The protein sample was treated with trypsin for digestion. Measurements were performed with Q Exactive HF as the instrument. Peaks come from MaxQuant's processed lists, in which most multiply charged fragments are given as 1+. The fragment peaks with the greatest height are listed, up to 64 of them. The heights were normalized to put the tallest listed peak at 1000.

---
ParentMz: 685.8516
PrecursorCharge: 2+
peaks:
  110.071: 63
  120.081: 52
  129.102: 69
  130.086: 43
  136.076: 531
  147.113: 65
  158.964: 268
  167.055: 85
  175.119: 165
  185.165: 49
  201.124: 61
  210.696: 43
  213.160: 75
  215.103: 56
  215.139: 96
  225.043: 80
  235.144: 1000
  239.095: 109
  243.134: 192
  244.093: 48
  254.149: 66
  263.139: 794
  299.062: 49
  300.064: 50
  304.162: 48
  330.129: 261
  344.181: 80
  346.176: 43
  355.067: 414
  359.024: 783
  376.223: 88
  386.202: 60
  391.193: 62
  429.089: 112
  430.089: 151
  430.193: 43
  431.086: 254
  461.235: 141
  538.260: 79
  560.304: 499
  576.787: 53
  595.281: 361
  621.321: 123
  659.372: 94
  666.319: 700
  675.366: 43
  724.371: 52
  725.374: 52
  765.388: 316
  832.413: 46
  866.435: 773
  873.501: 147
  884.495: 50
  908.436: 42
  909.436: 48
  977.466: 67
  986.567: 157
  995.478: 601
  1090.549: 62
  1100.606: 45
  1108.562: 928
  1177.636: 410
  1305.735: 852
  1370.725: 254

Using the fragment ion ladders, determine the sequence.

The precursor at m/z 685.8516 with charge 2+ has a neutral mass of 1369.689 Da.

y ions, from the C-terminus, starting at water plus a proton (19.018):
y1 175.119: +156.101 = R
y2 304.162: +129.043 = E
y3 391.193: +87.031 = S
y4 538.260: +147.067 = F
y5 595.281: +57.021 = G
y6 666.319: +71.038 = A
y7 765.388: +99.069 = V
y8 866.435: +101.047 = T
y9 995.478: +129.043 = E
y10 1108.562: +113.084 = L/I
End of the y ladder to MH+: 262.13 = a mass that would fit V + Y

b series | from N-terminus | start H+ (1.007):
b2 263.139: +262.132 = a mass that would fit V + Y
b3 376.223: +113.084 = L/I

Result: {262.132}LETVAGFSER, incomplete where a mass is shown. Any L could be I.

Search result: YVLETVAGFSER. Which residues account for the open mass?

262.132 = YV (calculated 262.132)
Whole peptide: calculated 1369.688 Da, measured 1369.689.

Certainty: 99%
Peak annotations: a2 = 235.144 | y10 = 1108.562 | b2 = 263.139 | y8 = 866.435 | y6 = 666.319 | y9 = 995.478 | Imm-Y = 136.076 | y5 = 595.281 | y7 = 765.388 | internal-LE = 243.134 | y1 = 175.119 | internal-LE-CO = 215.139 | b3 = 376.223 | internal-LET = 344.181 | y4 = 538.260 | internal-VL = 213.160 | y9-H2O = 977.466 | y3 = 391.193 | y10-H2O = 1090.549 | internal-TV = 201.124 | Imm-F = 120.081 | internal-VL-CO = 185.165 | y2 = 304.162